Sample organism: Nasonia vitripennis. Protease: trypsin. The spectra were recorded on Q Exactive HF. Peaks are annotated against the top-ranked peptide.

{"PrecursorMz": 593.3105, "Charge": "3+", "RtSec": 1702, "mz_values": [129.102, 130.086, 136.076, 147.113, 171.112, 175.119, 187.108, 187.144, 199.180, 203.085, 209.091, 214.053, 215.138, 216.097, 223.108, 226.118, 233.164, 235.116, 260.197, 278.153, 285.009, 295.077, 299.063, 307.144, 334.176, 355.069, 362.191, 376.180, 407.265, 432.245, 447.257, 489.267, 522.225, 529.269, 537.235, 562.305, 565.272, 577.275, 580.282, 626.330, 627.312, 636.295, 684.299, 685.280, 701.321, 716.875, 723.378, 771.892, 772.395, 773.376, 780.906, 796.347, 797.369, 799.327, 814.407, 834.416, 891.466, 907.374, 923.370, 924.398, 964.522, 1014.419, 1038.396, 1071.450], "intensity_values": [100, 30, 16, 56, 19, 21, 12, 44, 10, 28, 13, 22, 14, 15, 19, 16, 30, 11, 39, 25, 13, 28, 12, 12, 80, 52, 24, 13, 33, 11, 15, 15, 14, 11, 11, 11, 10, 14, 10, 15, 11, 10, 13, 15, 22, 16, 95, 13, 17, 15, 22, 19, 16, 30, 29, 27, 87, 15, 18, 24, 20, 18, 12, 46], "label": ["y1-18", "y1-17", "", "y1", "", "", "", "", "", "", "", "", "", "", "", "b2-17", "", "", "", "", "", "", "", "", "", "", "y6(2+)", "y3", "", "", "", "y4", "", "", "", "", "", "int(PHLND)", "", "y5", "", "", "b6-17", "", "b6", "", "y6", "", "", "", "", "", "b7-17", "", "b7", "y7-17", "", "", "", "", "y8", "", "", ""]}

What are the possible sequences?
NKENTNILQPHLNDK, 99%
Probable second peptide in the scan: LGSQNYEDMK [z=2] - b2 at 171.112 | y2 at 278.153 | y4 at 522.225 | y6 at 799.327 | b8 at 907.374 | y8 at 1014.419